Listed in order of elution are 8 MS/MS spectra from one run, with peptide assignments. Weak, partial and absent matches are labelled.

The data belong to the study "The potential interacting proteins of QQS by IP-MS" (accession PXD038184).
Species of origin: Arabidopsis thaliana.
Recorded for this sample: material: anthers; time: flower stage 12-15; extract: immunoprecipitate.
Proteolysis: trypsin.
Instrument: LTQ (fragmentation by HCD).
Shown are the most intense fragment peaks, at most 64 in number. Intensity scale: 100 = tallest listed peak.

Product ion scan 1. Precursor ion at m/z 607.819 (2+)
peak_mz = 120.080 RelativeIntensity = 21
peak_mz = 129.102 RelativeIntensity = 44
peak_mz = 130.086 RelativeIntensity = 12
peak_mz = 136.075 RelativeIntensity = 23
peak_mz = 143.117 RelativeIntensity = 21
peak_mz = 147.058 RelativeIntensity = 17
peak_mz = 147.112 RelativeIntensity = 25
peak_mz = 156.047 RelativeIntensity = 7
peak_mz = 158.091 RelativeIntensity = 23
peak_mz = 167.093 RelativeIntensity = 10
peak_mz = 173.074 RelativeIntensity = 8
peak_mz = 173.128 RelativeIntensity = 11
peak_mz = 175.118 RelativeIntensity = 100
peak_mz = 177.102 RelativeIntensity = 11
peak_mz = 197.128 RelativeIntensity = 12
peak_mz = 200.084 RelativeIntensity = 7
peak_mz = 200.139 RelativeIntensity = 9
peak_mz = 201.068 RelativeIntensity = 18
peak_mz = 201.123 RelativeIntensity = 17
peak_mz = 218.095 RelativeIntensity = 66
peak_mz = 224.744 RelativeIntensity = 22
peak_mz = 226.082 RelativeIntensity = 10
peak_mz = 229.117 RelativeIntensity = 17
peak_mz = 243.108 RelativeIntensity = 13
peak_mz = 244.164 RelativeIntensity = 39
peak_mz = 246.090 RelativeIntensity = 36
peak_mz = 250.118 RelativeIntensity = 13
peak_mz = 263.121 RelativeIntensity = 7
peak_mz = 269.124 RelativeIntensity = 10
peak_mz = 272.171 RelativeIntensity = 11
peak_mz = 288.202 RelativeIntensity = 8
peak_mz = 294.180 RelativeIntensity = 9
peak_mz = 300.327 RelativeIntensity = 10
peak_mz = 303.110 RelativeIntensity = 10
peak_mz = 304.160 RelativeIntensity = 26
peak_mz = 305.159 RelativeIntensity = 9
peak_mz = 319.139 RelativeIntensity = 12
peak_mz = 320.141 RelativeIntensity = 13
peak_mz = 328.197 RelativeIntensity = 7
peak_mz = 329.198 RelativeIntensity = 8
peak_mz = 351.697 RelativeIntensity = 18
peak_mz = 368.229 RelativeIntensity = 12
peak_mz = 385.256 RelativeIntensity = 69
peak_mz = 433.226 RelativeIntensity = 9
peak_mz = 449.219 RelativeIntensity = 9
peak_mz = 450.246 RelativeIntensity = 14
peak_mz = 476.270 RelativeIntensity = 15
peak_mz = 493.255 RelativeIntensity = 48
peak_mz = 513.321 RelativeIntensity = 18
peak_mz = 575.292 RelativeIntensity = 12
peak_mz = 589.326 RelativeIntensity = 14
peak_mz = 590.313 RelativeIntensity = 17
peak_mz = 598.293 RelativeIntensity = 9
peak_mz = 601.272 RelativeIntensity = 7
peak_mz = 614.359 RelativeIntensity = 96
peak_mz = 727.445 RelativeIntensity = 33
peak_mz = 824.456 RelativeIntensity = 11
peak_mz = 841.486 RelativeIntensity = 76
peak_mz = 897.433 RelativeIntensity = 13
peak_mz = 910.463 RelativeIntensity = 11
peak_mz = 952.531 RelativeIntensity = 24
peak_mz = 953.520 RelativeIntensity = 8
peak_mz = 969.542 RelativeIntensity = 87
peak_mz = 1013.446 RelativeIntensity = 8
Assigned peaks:
- 175.118: y1 +R
- 288.202: y2 +L
- 385.256: y3 +P
- 614.359: y5 +TQ
- 727.445: y6 +I
- 841.486: y7 +N
- 969.542: y8 +Q
- 246.090: b2 +AC(pam)
- 601.272: b5 +QNI
- 158.091: y1-17
- 368.229: y3-17
- 824.456: y7-17
- 476.270: y8-18(2+)
- 218.095: a2
- 243.108: internal QN
- 303.110: internal C(pam)Q
Matches:
1. AC(pam)QNITQPLR, probability 0.75

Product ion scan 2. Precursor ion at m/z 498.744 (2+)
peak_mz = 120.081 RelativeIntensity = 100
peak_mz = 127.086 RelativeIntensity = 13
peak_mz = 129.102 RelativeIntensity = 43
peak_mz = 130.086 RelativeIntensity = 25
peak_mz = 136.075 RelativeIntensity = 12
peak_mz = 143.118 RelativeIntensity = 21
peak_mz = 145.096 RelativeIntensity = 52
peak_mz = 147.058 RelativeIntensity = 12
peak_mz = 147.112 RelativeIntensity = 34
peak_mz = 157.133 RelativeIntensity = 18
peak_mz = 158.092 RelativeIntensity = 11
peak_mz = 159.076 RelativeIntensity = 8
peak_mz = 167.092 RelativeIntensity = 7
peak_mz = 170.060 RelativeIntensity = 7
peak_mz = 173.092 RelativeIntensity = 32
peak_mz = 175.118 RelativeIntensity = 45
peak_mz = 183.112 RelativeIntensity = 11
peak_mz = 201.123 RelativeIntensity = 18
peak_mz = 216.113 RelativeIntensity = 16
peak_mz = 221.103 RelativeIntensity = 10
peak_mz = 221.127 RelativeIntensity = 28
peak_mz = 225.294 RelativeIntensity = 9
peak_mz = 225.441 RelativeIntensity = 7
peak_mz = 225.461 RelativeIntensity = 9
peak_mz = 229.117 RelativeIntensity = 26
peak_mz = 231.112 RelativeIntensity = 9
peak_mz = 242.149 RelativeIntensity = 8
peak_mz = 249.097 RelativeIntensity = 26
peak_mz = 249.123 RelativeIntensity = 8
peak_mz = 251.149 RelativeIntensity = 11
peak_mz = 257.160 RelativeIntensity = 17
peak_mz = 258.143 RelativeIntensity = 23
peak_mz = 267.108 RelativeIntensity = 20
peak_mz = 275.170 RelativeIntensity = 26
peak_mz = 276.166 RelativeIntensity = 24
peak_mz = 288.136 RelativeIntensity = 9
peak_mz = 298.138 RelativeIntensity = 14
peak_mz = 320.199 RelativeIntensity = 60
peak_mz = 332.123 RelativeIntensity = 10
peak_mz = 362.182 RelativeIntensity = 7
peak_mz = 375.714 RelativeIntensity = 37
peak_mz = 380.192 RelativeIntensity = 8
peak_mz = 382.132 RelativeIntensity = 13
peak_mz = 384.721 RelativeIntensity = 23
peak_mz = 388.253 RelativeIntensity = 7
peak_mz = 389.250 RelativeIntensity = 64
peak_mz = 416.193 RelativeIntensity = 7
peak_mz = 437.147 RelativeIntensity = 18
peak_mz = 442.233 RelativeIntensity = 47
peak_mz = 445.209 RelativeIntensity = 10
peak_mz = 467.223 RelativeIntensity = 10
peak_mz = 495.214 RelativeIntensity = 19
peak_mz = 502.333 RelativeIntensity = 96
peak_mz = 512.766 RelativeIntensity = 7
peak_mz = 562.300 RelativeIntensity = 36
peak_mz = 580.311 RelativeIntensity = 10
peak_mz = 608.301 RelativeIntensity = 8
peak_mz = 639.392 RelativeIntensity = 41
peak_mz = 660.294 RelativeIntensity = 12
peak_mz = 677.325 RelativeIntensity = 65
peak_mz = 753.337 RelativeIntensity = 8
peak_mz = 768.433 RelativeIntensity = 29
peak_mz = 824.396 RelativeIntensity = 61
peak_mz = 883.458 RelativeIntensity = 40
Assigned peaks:
- 147.112: y1 +K
- 275.170: y2 +Q
- 388.253: y3 +L
- 562.300: y4 +C(pam)
- 677.325: y5 +D
- 824.396: y6 +F
- 173.092: b2 +AT
- 129.102: y1-18
- 130.086: y1-17
- 257.160: y2-18
- 258.143: y2-17
- 660.294: y5-17
- 145.096: a2
- 416.193: internal C(pam)LQ
- 437.147: internal FDC(pam)
- 120.081: F immonium
Matches:
1. ATFDC(pam)LQK, probability 0.90
Modifications: propionamide on C5 | Monoisotopic mass: 995.4746 Da | Share of listed intensity explained: 37%

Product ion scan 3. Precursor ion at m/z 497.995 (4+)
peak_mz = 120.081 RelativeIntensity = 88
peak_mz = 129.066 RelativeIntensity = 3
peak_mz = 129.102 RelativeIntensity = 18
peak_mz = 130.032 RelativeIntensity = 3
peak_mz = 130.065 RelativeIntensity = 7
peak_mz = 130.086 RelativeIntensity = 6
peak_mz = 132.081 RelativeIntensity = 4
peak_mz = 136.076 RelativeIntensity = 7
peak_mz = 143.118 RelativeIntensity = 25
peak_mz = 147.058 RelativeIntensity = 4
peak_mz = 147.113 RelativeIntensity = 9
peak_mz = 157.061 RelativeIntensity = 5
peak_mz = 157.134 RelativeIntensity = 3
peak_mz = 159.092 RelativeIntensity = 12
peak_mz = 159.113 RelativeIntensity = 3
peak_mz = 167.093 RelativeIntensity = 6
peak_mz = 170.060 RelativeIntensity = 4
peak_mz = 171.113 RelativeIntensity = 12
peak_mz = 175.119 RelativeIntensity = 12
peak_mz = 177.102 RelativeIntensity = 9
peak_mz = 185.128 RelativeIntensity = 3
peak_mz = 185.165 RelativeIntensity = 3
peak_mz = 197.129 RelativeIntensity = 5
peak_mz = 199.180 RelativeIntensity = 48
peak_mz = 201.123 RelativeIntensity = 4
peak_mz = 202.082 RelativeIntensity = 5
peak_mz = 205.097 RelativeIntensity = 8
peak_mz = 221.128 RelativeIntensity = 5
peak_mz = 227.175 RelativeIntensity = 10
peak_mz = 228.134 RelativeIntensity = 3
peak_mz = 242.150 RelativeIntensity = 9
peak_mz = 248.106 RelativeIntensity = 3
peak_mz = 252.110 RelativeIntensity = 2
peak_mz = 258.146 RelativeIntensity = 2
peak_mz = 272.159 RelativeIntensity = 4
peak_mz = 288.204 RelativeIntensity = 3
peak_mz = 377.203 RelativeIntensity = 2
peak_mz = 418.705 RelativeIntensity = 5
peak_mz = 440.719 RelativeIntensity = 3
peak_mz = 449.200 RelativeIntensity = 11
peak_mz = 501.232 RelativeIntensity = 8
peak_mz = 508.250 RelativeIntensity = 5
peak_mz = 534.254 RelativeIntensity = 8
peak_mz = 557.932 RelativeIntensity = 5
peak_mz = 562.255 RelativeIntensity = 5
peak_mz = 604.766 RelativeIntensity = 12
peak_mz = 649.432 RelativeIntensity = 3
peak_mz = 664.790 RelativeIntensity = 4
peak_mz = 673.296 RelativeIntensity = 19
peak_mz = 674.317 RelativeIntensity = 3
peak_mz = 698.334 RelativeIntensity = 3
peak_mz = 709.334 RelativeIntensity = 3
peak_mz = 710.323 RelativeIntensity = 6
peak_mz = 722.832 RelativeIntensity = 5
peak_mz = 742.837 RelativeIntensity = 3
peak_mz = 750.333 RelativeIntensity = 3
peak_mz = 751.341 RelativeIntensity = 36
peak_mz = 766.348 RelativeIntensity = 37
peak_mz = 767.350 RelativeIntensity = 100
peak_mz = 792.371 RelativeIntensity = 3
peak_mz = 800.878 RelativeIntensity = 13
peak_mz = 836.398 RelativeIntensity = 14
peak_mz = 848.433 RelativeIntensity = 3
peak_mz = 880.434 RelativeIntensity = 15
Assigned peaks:
- 175.119: y1 +R
- 508.250: y3 +E(cam)F
- 836.398: y6 +GRD
- 418.705: y6(2+)
- 604.766: y9(2+) +NEE
- 673.296: y10(2+) +H
- 449.200: y10(3+)
- 722.832: y11(2+) +V
- 751.341: y12(2+) +G
- 501.232: y12(3+)
- 800.878: y13(2+) +V
- 534.254: y13(3+)
- 557.932: y14(3+) +A
- 205.097: b2 +FG
- 664.790: y10-17(2+)
- 742.837: y12-17(2+)
- 792.371: y13-17(2+)
- 177.102: a2
- 228.134: internal AVG
- 242.150: internal GLA
- 120.081: F immonium
Matches:
1. FGLAVGVHNEEGRDE(cam)FR, probability 0.60
2. FGLAVGVHNEEGRD(cam)EFR, probability 0.10
Localization is not certain.

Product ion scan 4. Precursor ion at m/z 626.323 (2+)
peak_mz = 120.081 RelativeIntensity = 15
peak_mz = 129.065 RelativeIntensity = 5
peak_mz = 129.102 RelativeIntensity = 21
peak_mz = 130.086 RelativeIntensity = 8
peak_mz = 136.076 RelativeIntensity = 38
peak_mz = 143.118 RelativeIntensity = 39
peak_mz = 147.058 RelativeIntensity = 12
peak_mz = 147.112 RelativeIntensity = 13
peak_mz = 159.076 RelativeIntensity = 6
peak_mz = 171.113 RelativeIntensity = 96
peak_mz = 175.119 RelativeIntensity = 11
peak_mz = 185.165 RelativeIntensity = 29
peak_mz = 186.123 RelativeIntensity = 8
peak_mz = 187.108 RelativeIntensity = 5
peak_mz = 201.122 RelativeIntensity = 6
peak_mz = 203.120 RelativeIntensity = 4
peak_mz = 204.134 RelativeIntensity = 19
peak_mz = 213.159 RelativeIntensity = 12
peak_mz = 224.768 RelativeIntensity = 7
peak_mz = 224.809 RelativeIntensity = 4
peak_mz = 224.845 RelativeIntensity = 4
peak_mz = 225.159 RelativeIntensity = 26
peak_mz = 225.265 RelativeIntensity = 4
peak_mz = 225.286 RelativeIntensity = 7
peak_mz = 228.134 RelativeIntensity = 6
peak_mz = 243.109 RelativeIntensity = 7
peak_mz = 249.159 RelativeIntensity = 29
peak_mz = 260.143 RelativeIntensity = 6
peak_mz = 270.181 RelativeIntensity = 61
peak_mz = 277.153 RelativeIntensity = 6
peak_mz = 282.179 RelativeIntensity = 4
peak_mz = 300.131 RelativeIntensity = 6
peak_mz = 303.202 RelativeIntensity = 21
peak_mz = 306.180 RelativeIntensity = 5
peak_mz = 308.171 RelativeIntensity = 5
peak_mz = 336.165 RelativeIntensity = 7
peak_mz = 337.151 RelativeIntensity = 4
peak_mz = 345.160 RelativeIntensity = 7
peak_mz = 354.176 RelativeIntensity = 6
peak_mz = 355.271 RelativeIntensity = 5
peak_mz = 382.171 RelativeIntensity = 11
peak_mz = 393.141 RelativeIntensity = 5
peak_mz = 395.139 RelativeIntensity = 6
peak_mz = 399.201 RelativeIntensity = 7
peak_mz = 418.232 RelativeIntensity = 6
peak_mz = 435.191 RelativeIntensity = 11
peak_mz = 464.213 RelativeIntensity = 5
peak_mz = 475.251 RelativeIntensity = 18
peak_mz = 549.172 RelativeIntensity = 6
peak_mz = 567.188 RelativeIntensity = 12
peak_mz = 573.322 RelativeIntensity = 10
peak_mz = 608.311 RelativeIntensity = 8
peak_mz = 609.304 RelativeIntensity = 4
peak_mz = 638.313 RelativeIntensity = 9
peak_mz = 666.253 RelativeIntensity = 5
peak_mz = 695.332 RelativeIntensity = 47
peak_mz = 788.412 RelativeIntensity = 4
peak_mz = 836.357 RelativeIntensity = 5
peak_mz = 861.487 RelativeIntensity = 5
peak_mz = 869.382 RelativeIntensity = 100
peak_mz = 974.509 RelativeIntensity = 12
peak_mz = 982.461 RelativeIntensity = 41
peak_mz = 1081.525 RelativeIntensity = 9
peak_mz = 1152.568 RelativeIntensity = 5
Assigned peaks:
- 147.112: y1 +K
- 204.134: y2 +G
- 303.202: y3 +V
- 418.232: y4 +D
- 475.251: y5 +G
- 638.313: y6 +Y
- 695.332: y7 +G
- 869.382: y8 +C(pam)
- 435.191: y8(2+)
- 982.461: y9 +I
- 1081.525: y10 +V
- 1152.568: y11 +A
- 171.113: b2 +VA
- 270.181: b3 +V
- 129.102: y1-18
- 130.086: y1-17
- 186.123: y2-18
- 187.108: y2-17
- 143.118: a2
- 185.165: internal VI-28
- 213.159: internal VI
- 345.160: internal IC(pam)G
- 393.141: internal GYGD
- 395.139: internal C(pam)GY
- 136.076: Y immonium
Matches:
1. VAVIC(pam)GYGDVGK, probability 0.90
Modifications: propionamide on C5 | Monoisotopic mass: 1250.6329 Da | Share of listed intensity explained: 68%

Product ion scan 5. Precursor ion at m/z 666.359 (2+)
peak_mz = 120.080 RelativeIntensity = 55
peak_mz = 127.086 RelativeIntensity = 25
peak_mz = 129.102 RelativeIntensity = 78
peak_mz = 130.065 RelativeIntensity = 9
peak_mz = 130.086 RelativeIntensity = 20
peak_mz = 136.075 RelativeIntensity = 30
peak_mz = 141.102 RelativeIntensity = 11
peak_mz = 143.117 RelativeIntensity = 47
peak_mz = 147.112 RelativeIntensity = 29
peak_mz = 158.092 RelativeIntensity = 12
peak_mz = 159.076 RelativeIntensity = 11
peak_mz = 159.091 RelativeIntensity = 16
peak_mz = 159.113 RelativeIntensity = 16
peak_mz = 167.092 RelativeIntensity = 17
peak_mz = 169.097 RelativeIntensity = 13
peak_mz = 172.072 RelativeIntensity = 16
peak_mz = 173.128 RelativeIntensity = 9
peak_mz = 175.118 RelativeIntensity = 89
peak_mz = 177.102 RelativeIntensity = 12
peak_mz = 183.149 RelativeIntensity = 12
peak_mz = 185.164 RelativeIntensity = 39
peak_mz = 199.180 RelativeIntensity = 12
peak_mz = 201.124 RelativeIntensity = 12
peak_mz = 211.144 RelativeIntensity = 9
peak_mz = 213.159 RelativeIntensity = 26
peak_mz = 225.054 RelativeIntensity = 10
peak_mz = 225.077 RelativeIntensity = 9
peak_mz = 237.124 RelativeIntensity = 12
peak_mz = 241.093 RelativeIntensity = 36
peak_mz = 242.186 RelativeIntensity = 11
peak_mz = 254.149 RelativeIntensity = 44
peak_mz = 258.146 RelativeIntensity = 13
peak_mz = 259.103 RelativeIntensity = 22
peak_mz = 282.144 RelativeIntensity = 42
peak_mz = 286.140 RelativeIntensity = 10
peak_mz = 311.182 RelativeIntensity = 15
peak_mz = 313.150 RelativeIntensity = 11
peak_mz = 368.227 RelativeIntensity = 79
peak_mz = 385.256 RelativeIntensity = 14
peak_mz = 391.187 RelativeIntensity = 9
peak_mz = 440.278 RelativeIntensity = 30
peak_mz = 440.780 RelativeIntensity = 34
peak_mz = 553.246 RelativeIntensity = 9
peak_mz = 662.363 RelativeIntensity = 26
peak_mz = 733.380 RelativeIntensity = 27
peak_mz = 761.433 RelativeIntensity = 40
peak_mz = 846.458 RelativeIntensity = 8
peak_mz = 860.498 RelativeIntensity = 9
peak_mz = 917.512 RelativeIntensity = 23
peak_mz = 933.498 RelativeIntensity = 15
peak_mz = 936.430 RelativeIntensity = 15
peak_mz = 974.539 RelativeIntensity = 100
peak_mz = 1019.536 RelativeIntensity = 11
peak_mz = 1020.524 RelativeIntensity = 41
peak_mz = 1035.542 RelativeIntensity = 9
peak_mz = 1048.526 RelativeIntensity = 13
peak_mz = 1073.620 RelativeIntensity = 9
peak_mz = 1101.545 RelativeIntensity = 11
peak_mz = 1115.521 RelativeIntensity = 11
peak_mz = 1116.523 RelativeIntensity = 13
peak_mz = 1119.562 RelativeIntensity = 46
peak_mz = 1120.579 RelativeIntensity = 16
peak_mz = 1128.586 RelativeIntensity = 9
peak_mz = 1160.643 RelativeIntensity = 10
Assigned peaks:
- 175.118: y1 +R
- 662.363: y5
- 761.433: y6 +V
- 860.498: y7 +V
- 917.512: y8 +G
- 974.539: y9 +G
- 1073.620: y10 +V
- 1160.643: y11 +S
- 172.072: b2 +GN
- 259.103: b3 +S
- 158.092: y1-17
- 241.093: b3-18
Matches:
1. GNSVGGVVTC(pam)IVR, probability 0.70

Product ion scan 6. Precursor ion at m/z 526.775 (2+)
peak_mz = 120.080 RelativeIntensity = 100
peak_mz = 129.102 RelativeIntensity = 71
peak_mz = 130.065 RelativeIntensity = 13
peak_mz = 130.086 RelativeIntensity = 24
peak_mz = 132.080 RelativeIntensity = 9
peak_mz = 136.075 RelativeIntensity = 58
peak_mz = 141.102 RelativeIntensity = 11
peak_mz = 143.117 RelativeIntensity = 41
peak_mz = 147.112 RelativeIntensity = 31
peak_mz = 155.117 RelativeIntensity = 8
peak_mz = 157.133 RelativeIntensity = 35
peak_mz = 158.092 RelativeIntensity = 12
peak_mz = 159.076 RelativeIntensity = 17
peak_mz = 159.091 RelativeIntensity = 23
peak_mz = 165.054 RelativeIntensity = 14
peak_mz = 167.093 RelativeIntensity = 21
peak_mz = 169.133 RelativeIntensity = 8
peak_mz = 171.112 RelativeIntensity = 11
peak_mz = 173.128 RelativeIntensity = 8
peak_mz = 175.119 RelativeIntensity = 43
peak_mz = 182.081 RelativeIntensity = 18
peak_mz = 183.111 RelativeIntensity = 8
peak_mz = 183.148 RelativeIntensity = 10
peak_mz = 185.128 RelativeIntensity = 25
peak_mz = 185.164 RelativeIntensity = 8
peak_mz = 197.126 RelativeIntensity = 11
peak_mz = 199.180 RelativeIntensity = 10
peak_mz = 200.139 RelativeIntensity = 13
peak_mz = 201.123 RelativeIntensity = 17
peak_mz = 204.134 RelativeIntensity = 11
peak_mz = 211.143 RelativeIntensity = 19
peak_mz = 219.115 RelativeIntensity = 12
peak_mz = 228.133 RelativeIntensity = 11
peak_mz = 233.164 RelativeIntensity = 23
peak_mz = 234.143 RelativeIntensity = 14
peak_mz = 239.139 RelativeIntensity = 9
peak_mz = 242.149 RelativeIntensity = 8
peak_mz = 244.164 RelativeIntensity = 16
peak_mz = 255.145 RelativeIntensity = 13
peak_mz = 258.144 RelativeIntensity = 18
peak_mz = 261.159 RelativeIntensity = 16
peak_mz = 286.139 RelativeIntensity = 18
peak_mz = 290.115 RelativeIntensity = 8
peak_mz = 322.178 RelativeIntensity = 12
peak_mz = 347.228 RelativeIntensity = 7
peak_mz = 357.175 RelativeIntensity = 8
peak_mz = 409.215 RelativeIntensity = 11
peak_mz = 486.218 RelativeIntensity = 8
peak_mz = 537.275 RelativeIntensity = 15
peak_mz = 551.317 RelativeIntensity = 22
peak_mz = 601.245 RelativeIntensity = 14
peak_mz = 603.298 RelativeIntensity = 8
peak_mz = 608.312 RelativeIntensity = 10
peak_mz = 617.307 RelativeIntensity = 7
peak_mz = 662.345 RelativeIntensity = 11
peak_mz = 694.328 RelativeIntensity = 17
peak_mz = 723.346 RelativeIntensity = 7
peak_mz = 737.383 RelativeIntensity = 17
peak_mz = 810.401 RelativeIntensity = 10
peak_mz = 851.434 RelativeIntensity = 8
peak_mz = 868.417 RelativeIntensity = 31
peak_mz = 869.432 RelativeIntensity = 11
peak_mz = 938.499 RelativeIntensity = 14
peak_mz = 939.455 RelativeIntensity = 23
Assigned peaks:
- 147.112: y1 +K
- 234.143: y2 +S
- 347.228: y3 +L
- 551.317: y5 +GF
- 737.383: y6 +E(cam)
- 868.417: y7 +M
- 939.455: y8 +A
- 185.128: b2 +LA
- 129.102: y1-18
- 130.086: y1-17
- 239.139: y4-17(2+)
- 157.133: a2
- 120.080: F immonium
Matches:
1. LAME(cam)GFLSK, probability 0.70

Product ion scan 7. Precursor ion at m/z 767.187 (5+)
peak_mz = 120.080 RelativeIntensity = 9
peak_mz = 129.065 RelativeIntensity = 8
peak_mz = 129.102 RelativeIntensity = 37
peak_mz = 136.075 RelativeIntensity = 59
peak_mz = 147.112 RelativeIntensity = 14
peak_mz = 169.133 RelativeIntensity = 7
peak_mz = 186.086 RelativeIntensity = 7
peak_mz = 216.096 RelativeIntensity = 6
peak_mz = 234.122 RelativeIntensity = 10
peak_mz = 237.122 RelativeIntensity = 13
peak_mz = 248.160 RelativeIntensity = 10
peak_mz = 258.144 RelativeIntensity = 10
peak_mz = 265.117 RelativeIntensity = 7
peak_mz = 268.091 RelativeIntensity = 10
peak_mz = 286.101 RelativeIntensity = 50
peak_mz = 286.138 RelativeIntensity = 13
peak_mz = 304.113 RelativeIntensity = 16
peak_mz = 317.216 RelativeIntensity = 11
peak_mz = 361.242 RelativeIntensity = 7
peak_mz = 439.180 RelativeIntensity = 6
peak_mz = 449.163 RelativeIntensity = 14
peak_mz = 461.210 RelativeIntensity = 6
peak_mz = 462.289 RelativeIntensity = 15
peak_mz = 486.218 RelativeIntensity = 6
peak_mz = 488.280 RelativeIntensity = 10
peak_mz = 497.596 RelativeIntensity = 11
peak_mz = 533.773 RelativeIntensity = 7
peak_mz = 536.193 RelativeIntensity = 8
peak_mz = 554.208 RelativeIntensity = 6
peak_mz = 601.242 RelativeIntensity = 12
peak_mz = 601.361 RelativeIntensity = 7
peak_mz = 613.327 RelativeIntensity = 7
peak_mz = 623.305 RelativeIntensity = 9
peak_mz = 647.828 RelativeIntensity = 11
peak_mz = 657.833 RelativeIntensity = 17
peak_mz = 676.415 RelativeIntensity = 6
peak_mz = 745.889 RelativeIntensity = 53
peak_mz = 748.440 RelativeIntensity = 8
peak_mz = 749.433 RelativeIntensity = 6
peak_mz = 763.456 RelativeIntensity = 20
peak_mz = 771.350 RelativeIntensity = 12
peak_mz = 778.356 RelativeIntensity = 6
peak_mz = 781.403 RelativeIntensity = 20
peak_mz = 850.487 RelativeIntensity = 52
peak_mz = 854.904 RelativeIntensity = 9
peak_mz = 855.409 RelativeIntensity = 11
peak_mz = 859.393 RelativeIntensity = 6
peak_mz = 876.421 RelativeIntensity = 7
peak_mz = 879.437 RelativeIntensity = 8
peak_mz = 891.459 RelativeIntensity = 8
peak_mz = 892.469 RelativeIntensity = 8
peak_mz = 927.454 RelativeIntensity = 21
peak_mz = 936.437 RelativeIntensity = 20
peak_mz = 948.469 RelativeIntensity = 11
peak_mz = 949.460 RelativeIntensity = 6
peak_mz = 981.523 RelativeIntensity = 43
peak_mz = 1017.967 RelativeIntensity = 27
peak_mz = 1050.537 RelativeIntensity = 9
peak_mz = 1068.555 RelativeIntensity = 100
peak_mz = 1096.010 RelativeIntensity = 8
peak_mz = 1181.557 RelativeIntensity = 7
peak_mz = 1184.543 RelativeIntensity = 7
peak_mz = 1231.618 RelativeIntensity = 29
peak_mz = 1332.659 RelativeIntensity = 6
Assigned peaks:
- 147.112: y1 +K
- 317.216: y3 +AV
- 533.773: y9(2+)
- 1181.557: y10 +D
- 647.828: y11(2+) +L
- 745.889: y13(2+) +PV
- 497.596: y13(3+)
- 781.403: y14(2+) +A
- 891.459: y16(2+) +GY
- 948.469: y17(2+) +N
- 129.065: b2 +GA
- 461.210: b5 +ANF
- 876.421: b9
- 129.102: y1-18
- 859.393: b9-17
- 120.080: F immonium
- 136.075: Y immonium
Matches:
1. GAANFTSQVIIMNHPGQIGNGYAPVLDC(pam)HTSHIAVK, probability 0.35

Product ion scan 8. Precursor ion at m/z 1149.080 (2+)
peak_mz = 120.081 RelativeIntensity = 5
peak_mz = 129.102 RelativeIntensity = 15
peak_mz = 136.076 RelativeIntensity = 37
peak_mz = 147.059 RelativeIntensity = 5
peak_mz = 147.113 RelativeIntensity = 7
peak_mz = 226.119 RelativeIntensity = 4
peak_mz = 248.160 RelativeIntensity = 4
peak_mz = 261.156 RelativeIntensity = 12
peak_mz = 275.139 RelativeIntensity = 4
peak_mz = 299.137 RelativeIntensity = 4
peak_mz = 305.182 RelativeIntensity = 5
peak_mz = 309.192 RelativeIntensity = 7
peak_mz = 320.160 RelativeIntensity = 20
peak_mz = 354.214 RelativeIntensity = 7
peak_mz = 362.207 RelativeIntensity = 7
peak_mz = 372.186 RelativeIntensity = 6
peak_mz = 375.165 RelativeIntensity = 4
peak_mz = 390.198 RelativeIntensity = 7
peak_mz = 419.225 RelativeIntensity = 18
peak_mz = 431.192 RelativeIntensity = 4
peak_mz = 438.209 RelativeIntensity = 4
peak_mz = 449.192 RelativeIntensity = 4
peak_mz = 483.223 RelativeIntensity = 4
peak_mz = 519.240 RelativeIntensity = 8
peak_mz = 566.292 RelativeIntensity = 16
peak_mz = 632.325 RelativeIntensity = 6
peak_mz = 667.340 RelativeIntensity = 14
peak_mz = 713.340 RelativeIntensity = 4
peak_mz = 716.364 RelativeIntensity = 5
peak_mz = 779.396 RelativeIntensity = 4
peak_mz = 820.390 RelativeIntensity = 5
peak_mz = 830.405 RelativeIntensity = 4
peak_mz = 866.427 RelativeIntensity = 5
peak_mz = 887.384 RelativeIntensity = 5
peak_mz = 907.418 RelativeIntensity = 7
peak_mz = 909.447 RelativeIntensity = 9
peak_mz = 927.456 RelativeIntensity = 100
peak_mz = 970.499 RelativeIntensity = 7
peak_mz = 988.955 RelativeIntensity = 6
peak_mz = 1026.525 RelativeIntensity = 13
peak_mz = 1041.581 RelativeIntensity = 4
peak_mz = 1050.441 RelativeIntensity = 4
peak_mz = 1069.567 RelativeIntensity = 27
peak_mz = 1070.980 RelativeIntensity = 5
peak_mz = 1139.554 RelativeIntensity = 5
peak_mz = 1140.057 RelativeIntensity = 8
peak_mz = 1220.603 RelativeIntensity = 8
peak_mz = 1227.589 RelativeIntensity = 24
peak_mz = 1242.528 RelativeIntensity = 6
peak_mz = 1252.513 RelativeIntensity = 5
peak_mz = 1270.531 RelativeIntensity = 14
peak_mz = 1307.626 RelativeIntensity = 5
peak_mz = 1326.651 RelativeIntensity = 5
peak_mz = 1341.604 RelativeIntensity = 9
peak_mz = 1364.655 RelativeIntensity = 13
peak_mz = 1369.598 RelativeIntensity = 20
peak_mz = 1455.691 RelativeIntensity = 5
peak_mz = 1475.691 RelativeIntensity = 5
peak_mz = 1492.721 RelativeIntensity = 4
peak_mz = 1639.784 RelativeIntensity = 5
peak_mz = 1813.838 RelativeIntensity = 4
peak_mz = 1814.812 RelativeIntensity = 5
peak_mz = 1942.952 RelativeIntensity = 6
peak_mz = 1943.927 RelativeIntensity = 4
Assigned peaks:
- 147.113: y1 +K
- 261.156: y2 +N
- 390.198: y3 +E
- 519.240: y4 +E
- 632.325: y5 +L
- 779.396: y6 +F
- 866.427: y7 +S
- 1227.589: y10 +PTY
- 1326.651: y11 +V
- 1455.691: y12 +E
- 1942.952: y16
- 354.214: b4
- 970.499: b9
- 1069.567: b10 +V
- 129.102: y1-18
- 372.186: y3-18
- 1140.057: parent-17(2+)
- 226.119: internal GPA
- 375.165: internal PYN
- 716.364: internal PYNLEV
- 120.081: F immonium
- 136.076: Y immonium
Matches:
1. KGPAPYNLEVPTYSFLEENK selected as M+1, probability 0.99
Modifications: none | Monoisotopic mass: 2295.1423 Da | Share of listed intensity explained: 35%